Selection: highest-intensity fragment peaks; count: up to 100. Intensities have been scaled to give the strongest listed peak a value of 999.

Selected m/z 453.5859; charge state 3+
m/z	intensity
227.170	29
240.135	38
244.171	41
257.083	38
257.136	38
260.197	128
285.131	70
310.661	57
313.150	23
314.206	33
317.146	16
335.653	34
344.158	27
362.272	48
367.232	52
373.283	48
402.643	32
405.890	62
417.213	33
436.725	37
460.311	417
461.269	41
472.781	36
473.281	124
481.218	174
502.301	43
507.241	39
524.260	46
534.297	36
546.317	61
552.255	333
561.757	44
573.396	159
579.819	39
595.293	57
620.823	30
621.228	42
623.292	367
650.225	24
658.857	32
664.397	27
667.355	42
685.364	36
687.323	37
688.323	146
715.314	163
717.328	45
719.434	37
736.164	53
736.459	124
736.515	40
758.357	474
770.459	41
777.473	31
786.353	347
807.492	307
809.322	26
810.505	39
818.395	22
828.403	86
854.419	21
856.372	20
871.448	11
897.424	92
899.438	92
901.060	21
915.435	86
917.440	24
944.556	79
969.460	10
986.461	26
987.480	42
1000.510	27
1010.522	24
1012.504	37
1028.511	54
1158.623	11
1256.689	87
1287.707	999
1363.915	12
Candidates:
  AD(-18.01)VFHAYLSLLK: 85%
Monoisotopic mass: 1357.7394 Da; Mass error: -2.6 ppm; Intensity explained: 64%; Bond coverage: 9 of 11; Species: Mus musculus; Order taken from the database: D2-V3, L11-K12
Ions assigned:
240.135,a3
260.197,y2
314.206,int. LSL
344.158,int. D(-18.01)VF
373.283,y3
460.311,y4
472.781,y8^2
481.218,int. D(-18.01)VFH
524.260,a5
546.317,y9^2
552.255,b5
573.396,y5
595.293,a6
623.292,b6
719.434,y6-NH3
736.459,y6
758.357,a7
786.353,b7
807.492,y7
871.448,a8
899.438,b8
944.556,y8
986.461,b9
1287.707,y11

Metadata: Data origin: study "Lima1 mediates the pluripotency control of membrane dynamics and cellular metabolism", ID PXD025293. Origin (species): Mus musculus. The sample: treatment: proximity-dependent biotinylation of Lima1 interactors; extract: anti-biotin antibody enrichment of biotinylated peptides. Protein digestion was performed with trypsin. The instrument used was timsTOF Pro. These are deconvoluted peaks, so an ion of higher charge, the precursor included, can appear at its 1+ m/z.